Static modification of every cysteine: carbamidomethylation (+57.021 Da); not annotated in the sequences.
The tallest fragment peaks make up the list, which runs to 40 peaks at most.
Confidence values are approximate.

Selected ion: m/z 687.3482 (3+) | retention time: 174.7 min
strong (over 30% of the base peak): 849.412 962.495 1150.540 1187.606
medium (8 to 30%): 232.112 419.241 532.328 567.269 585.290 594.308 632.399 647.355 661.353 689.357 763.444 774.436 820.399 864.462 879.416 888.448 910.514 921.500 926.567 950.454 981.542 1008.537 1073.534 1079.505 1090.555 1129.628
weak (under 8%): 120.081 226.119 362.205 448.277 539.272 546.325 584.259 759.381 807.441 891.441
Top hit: CVGIHPTNAEAFMALTVTK, 90%
Mods: only the fixed ones | Precursor mass error: -0.1 ppm | Intensity explained: 32% | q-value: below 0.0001 | Taxon: Toxoplasma gondii | Precursor neutral mass: 2059.023 Da | Residues the ladder does not order: C1-H5, P6-N8, A14-L15, T16-K19
Explained peaks: 1150.540 [b11], 763.444 [y7], 1079.505 [b10], 950.454 [b9], 632.399 [y6], 910.514 [y8], 981.542 [y9], 567.269 [b5], 879.416 [b8], 232.112 [a2], 448.277 [y4], 120.081 [F immonium]

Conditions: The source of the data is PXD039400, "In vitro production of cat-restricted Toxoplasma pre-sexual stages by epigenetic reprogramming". Species listed for the study: Homo sapiens and Toxoplasma gondii RH. The sample: strain: RH AP2XII-1 mAID / AP2XI-2 mAID; material: infected human foreskin fibroblast cells; genotype: AP2XII-1 and AP2XI-2 conditional double knockdown (auxin-inducible degron); treatment: indole-3-acetic acid (AP2 depletion); time: 48 h; medium: DMEM with 10% fetal bovine serum. The sample was digested using trypsin. For these measurements the instrument was Q Exactive HF.